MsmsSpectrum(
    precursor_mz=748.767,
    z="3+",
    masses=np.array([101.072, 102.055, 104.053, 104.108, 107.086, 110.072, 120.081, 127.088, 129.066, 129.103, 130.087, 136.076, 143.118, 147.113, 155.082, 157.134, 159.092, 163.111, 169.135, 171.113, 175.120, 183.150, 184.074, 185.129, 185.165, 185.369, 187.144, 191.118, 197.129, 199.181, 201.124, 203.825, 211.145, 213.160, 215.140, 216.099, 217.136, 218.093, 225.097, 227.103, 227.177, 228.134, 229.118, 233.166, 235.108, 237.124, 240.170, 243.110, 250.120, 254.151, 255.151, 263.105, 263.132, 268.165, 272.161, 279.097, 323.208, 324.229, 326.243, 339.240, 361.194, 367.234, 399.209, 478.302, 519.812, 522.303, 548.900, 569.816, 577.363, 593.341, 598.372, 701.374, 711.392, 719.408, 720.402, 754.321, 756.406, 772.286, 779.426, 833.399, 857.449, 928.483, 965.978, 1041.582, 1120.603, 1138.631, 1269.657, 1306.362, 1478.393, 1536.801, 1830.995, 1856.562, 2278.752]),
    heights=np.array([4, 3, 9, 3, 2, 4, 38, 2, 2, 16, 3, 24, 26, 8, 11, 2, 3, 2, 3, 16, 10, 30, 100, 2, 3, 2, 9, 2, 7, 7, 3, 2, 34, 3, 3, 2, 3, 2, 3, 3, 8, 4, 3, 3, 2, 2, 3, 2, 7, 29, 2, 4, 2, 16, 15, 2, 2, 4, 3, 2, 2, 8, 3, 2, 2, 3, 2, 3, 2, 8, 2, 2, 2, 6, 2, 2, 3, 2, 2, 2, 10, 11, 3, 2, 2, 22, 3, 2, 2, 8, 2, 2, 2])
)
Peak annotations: 175.120 y1 +R; 522.303 y4 +SFI; 593.341 y5 +A; 756.406 y6 +Y; 857.449 y7 +T; 928.483 y8 +A; 1041.582 y9 +I; 1138.631 y10 +P; 569.816 y10^2; 1269.657 y11 +M; 720.402 y13^2 +GI; 1536.801 y14 +P; 171.113 b2 +GI; 272.161 b3 +T; 1120.603 y10-18; 711.392 y13-18^2; 254.151 b3-18; 367.234 b4-18; 577.363 b6-18; 143.118 a2; 268.165 IPG internal; 324.229 IPI internal; 399.209 PGIM internal; 478.302 PIIPG internal; 104.053 imm. M; 120.081 imm. F; 136.076 imm. Y
Likeliest peptide: GITIPIIPGIMPIATYASFIR (0.99)
PTMs: none
Elemental formula: C107H174N24O26S
Matched intensity: 43%
Cleavages seen: 13 of 20
Protein: Methylenetetrahydrofolate reductase 1 (NCU07690, Q7S830)
Organism: Neurospora crassa
Observed mass: 2243.279 Da
Stretches of unproven order: G1-I2, I4-I7, G9-I10, S18-I20

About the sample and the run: Organism of origin: Neurospora crassa. Recorded for this sample: strain: FGSC 2489; genotype: wild type; medium: Vogel's salts, pre-grown on 2% sucrose; treatment: D-xylose; dose: 2 mM; time: 2 minute. Digest: trypsin. The mass spectrometer used for acquisition was Q Exactive.